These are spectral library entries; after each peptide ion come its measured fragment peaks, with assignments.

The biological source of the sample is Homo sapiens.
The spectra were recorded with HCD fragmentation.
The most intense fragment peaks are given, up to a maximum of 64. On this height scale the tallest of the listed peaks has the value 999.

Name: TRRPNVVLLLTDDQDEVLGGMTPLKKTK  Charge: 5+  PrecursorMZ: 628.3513
217.081 123 TD internal
228.134 63 LGG internal
244.092 76 DQ internal
245.076 177 DE internal
248.161 101 y2
269.124 89
272.171 293
324.156 123
332.107 78 TDD internal
333.191 211
339.238 119 PLK internal
344.145 83 DEV internal
376.252 87 y3
388.197 64
412.249 78 b7^2+
454.791 64
468.790 422 b8^2+
504.349 64 y4
511.336 139
521.806 70 y10-H2O^2+
525.332 999 b9^2+
528.243 82
530.812 329 y10^2+
559.286 99
564.811 86
567.870 95
568.382 85 PLKKT internal
581.874 871 b10^2+
587.354 351 y11^2+
605.835 83
614.346 177
622.999 69
623.400 96
632.399 205 b11^2+
636.887 131 y12^2+
656.339 838
689.910 450 b12^2+
692.404 90 y13-H2O^2+
701.409 83 y13^2+
714.487 338 y6
738.408 81
747.423 511 b13^2+
755.412 130
758.923 129 y14^2+
775.919 59
776.425 87
811.457 83 b14^2+
813.459 63
814.435 100 y15-NH3^2+
815.544 113
860.455 67 b15-NH3^2+
868.962 277 b15^2+
872.453 76
883.505 120
893.484 104
919.511 64
933.484 239 b16^2+
983.415 67
1000.518 97
1001.522 103
1003.591 60 y9
1060.613 299 y10
1173.703 105 y11
1227.682 77
Confidence: secure, 99%

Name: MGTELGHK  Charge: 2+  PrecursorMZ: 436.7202
110.072 219 immonium H
120.081 637
129.103 261 y1-H2O
130.065 34
130.087 117 y1-NH3
136.076 79
141.066 39 GT-H2O internal
143.082 177
143.118 64
147.113 205 y1
159.078 34 GT internal
159.092 70
161.075 71 a2
173.129 68
175.120 203
185.165 61
187.144 69
189.070 173 b2
191.085 141
195.088 103 GH internal
199.181 77
201.124 65
210.951 39
217.099 57
219.080 86
233.165 72
234.125 247
244.166 145
246.157 35
266.162 108 y2-H2O
272.172 63
284.173 159 y2
290.117 37 b3
298.140 98
308.172 81 LGH internal
315.204 63
323.183 59 y3-H2O
333.682 128 y6-H2O^2+
341.195 203 y3
342.688 38 y6^2+
362.194 38 y7-H2O^2+
371.198 80 y7^2+
409.194 35
427.714 99 precursor-H2O^2+
454.279 278 y4
458.311 307
464.228 210
503.803 35
557.379 180
565.309 72 y5-H2O
567.291 80
577.278 69
583.320 170 y5
595.285 175
610.317 67
611.299 424
613.298 112
654.456 107
684.371 306 y6
705.372 84
723.383 357 y7-H2O
741.391 999 y7
758.365 35
768.348 62
Confidence: secure, 99%

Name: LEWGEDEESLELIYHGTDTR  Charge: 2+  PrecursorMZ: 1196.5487
102.055 53 immonium E
110.071 170 immonium H
120.081 149
129.102 146
136.075 44 immonium Y
147.113 44
159.091 495 immonium W
169.134 42
175.119 238 y1
183.149 47
185.091 47
187.071 41 GE internal
197.128 169
201.123 132 SL internal
215.139 152 a2
242.113 45
242.150 46
243.135 188 b2
244.165 46
245.076 56 ED internal
259.091 59 EE internal
276.167 999 y2
288.203 64
312.156 43
313.151 62
331.208 104
373.150 102 EWG internal
429.235 60
486.229 59 b4
488.174 107 WGED internal
488.237 93
549.263 440 y5
615.276 44 b5
617.216 43
686.319 492 y6
782.405 414
832.416 114
849.385 654 y7
893.462 141
929.424 218
962.473 263 y8
982.439 44 y17^2+
1063.571 102
1075.530 241
1076.000 178
1076.518 128
1131.493 128 y19-NH3^2+
1164.573 55
1187.592 47 y10-NH3
1188.061 44 precursor-NH3^2+
1188.524 125 b10
1204.587 216 y10
1244.571 42
1251.638 162
1317.661 110 y11
1404.702 132 y12
1405.690 169
1533.735 58 y13
1563.770 114
1564.799 44
1662.799 54 y14
1777.830 44 y15
1804.934 337
1806.905 161
Confidence: secure, 99%

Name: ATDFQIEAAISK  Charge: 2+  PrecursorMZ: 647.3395
110.061 41
120.081 265 immonium F
127.087 44
129.103 127 y1-H2O
130.087 54 y1-NH3
136.076 94
145.097 212 a2
147.113 105 y1
155.082 215 b2-H2O
173.092 230 b2
198.124 42
216.135 77 y2-H2O
233.165 195
234.145 448 y2
235.108 206 DF-CO internal
242.114 37
242.150 55 QI internal
261.160 291
262.139 94
263.103 106 DF internal
270.109 486 b3-H2O
276.135 173 FQ internal
288.119 389 b3
299.140 86
347.229 210 y3
360.229 79
373.150 37
385.209 71 IEAA internal
391.163 123 DFQ internal
407.193 278 a4
409.174 37
410.176 50
418.266 185 y4
431.267 45
435.189 143 b4
452.216 36
489.304 328 y5
496.242 42
513.341 108
545.234 72 b5-H2O
546.221 40 b5-NH3
563.246 126 b5
600.336 68 y6-H2O
618.347 712 y6
619.193 67
629.315 36
658.316 54 b6-H2O
676.334 64 b6
729.233 35
730.235 50
731.223 43
731.431 999 y7
775.363 54
841.482 98 y8-H2O
842.464 215 y8-NH3
859.490 532 y8
861.344 40
931.364 37
932.378 63
933.369 38
947.453 49 b9
1006.558 326 y9
1053.455 51
1121.586 400 y10
Confidence: secure, 99%